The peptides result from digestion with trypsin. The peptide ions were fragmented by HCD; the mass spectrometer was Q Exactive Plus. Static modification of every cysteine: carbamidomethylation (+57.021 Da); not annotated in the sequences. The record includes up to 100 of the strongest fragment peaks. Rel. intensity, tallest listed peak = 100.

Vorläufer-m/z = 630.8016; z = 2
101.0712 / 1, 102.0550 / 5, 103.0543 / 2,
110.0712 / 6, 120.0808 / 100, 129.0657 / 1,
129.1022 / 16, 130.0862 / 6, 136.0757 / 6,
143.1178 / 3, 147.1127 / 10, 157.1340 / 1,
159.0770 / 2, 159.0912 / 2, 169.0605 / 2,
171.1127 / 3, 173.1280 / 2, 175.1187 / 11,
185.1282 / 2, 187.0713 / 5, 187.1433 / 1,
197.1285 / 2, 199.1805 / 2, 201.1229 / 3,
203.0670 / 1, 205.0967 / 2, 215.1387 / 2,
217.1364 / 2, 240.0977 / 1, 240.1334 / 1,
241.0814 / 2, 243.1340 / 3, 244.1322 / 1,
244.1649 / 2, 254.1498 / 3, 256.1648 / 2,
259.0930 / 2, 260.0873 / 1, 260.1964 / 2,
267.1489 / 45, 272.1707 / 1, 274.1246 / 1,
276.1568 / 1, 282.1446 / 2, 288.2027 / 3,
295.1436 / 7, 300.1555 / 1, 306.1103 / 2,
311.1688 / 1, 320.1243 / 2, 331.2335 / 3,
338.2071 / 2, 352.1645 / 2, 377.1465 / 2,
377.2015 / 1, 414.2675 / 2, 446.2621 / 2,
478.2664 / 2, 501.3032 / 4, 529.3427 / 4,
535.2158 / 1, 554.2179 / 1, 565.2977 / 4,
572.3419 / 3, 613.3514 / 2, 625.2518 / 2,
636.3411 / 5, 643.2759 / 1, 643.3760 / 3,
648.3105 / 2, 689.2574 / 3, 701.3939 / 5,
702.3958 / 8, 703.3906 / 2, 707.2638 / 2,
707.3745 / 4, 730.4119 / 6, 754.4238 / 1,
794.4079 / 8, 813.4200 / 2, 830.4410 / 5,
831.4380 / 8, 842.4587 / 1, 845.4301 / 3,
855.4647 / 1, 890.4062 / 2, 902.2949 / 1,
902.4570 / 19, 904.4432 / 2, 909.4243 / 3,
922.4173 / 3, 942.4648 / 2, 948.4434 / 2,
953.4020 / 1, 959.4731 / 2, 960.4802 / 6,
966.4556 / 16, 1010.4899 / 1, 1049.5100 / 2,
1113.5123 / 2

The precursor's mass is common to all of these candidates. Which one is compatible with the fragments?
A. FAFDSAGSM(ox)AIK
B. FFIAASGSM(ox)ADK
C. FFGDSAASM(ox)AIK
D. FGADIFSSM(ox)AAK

C (FFGDSAASM(ox)AIK). The b and y ion matches total 6 for A, 4 for B, 15 for C and 3 for D.

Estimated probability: 99%
Peak labels:
120.0808 → Imm-F
267.1489 → a2
902.4570 → y10-CH4SO
966.4556 → y10
129.1022 → y1-H2O
147.1127 → y1
794.4079 → y8
295.1436 → b2
730.4119 → y8-CH4SO
130.0862 → y1-NH3
636.3411 → y6
565.2977 → y5
501.3032 → y5-CH4SO
707.3745 → y7
572.3419 → y6-CH4SO
643.3760 → y7-CH4SO
331.2335 → y3
909.4243 → y9
845.4301 → y9-CH4SO
185.1282 → internal AI
306.1103 → internal ASM(ox)
352.1645 → b3
260.1964 → y2
1113.5123 → y11
948.4434 → y10-H2O
205.0967 → internal FG
320.1243 → internal FGD
478.2664 → y4
159.0770 → internal SA
377.1465 → internal AASM(ox)
414.2675 → y4-CH4SO
625.2518 → b6
157.1340 → internal AI-CO
203.0670 → internal DS
554.2179 → b5
260.0873 → internal GDS
Probably co-isolated: EGLEEGDQILR, charge 2, m/z 629.82; its peaks: y1 175.1187, b2 187.0713, y2 288.2027, b3 300.1555, y4 529.3427, y6 701.3939, y7 830.4410, y8 959.4731